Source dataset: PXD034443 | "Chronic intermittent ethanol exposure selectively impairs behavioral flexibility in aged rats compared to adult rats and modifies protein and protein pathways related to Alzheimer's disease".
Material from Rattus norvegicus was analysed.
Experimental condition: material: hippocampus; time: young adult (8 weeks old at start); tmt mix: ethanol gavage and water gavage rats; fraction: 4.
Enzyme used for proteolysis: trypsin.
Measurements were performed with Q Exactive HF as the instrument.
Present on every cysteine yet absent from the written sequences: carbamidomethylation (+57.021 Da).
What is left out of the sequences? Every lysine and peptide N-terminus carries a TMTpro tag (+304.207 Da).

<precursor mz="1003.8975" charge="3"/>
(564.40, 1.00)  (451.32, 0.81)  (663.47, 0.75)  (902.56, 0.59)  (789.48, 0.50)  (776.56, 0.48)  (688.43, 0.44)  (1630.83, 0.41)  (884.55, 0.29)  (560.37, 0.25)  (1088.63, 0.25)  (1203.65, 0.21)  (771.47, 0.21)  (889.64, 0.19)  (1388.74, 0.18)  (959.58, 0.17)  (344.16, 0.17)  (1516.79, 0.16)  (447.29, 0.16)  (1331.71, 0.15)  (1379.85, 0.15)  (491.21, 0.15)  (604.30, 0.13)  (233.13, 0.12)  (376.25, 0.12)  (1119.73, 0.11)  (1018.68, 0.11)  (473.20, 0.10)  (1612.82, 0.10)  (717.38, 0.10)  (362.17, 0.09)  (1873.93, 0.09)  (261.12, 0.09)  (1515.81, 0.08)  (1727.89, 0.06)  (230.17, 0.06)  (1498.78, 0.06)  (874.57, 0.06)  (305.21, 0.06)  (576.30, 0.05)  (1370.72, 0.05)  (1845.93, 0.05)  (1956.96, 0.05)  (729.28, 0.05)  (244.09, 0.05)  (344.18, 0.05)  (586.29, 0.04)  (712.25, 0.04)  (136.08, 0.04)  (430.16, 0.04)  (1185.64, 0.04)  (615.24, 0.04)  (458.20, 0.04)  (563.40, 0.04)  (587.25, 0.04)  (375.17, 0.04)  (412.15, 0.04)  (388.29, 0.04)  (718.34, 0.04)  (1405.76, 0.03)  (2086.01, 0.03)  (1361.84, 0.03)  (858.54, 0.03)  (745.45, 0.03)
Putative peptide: AALQTIGEDQGQNPYTELLVLK
Est. probability: 0.99
Alternative assignments: -
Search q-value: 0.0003; Neutral mass: 3008.671 Da
Peak labels: 136.08 is immonium Y, 233.13 is int. PY-CO, 244.09 is int. DQ, 261.12 is int. PY, 305.21 is cleaved tag, 344.16 is int. PYT-H2O, 344.18 is int. TEL, 362.17 is int. PYT, 375.17 is int. NPY, 376.25 is b1, 430.16 is int. GEDQ, 447.29 is b2, 451.32 is y1, 491.21 is int. PYTE, 560.37 is b3, 564.40 is y2, 604.30 is int. PYTEL, 663.47 is y3, 688.43 is b4, 717.38 is int. PYTELL, 771.47 is b5-H2O, 776.56 is y4, 789.48 is b5, 874.57 is a6, 884.55 is b6-H2O, 889.64 is y5, 902.56 is b6, 959.58 is b7, 1018.68 is y6, 1088.63 is b8, 1119.73 is y7, 1185.64 is b9-H2O, 1203.65 is b9, 1331.71 is b10, 1361.84 is y9-H2O, 1370.72 is b11-H2O, 1379.85 is y9, 1388.74 is b11, 1498.78 is b12-H2O, 1516.79 is b12, 1612.82 is b13-H2O, 1630.83 is b13, 1727.89 is b14, 1873.93 is b15-NH3